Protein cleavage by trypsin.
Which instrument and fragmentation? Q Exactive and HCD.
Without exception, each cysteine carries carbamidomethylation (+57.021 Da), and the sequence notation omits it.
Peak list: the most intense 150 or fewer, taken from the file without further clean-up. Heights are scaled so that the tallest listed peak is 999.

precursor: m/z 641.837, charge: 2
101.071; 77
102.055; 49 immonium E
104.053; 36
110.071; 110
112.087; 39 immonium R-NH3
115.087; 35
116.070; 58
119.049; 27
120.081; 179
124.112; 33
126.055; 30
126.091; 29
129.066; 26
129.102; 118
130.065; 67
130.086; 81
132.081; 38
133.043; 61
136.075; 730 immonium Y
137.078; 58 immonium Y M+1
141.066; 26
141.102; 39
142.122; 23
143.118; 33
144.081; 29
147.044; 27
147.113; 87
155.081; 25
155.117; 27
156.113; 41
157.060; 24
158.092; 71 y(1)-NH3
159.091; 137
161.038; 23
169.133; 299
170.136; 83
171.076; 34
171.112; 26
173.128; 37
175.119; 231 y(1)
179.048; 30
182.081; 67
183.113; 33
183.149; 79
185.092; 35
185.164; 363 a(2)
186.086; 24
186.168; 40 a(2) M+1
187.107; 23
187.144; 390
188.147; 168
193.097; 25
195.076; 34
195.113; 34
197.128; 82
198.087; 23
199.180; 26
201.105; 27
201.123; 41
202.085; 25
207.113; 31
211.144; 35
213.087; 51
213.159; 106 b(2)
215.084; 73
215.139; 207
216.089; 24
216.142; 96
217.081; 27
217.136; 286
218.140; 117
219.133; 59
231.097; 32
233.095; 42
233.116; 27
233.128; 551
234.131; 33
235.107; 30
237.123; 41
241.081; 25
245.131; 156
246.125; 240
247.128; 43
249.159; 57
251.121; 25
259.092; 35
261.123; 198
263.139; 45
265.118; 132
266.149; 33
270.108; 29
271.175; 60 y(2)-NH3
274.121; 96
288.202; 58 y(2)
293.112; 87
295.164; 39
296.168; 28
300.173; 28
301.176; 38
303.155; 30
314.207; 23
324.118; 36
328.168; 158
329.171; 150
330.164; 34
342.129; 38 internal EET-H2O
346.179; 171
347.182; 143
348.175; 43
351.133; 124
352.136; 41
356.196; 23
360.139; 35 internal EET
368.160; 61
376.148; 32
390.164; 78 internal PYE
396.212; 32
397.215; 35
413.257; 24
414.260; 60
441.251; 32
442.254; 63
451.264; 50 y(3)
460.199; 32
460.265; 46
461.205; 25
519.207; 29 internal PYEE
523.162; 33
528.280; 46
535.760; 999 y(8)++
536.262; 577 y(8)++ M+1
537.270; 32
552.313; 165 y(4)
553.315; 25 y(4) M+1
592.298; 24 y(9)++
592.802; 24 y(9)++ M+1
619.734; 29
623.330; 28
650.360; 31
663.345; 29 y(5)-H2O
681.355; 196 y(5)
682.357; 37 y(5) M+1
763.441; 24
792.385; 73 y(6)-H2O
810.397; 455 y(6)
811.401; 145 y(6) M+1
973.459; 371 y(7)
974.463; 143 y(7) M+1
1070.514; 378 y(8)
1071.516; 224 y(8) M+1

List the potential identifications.
VLPYEETYLR
Posterior probability: 99%
Close rivals: none